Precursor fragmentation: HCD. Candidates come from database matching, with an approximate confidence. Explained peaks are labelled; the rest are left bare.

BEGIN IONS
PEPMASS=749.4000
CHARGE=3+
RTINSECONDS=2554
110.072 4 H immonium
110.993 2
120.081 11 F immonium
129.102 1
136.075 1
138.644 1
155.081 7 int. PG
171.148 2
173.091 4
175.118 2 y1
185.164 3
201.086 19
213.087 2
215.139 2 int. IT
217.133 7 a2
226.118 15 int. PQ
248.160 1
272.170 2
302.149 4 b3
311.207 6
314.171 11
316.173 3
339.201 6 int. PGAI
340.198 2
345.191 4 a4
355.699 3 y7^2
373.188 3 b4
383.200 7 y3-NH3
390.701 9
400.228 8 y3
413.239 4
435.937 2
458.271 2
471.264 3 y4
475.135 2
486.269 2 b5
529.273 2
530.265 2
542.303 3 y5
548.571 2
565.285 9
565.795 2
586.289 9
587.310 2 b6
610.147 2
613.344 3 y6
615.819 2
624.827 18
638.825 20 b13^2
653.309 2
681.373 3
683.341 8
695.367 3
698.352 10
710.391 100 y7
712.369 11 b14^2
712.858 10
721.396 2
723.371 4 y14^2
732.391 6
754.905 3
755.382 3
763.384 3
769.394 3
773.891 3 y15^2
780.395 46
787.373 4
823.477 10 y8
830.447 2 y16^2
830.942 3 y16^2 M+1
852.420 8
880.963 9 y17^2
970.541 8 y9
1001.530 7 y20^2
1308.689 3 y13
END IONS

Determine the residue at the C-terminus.
Arginine (R)

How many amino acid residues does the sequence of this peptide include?
Residues: 22.

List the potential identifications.
1. FPGAITLTHSGGHFIPAAAPQR: 90%

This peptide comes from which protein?
Esterase OVCA2 (OVCA2, Q8WZ82), residues 194 to 215.

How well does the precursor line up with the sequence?
Theoretical m/z 749.3991; mass error +1.1 ppm.